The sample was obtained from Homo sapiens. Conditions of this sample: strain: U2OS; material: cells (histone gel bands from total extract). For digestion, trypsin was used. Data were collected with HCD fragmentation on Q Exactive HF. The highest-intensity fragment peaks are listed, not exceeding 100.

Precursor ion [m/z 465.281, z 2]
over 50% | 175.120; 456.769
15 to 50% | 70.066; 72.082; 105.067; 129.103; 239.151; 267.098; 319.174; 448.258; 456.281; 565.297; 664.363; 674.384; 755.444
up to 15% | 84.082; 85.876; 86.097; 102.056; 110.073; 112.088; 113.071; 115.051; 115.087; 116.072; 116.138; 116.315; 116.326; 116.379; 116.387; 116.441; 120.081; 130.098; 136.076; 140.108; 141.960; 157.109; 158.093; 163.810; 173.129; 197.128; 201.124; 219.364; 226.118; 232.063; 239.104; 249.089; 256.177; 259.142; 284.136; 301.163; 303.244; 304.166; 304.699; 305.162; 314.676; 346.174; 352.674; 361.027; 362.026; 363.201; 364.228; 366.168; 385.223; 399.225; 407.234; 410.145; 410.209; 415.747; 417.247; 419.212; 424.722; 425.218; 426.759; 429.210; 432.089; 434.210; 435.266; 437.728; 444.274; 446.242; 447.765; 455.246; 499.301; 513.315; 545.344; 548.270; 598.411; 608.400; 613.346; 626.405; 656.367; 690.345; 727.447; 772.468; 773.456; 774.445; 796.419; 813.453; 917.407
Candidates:
* VREKIER [highly likely]
Mods: none
Molecular formula: C39H72N14O12
Calculated mass: 928.5454 Da
Intensity explained: 45%
Order taken from the database: none
What each peak is: 72.082 (Imm-V), 84.082 (Imm-K-NH3), 86.097 (Imm-L/I), 102.056 (Imm-E), 112.088 (Imm-R-NH3), 157.109 (y1-H2O+), 158.093 (y1-NH3+), 175.120 (y1+), 239.151 (b2-NH3+), 256.177 (b2+), 304.166 (y2+), 304.699 (b5-H2O++), 385.223 (b3+), 407.234 (y6-NH3++), 415.747 (y6++), 417.247 (y3+), 456.281 (parent-H2O++), 456.769 (parent-NH3++), 513.315 (b4+), 545.344 (y4+), 608.400 (b5-H2O+), 626.405 (b5+), 656.367 (y5-H2O+), 674.384 (y5+), 727.447 (a6+), 755.444 (b6+), 813.453 (y6-NH3+)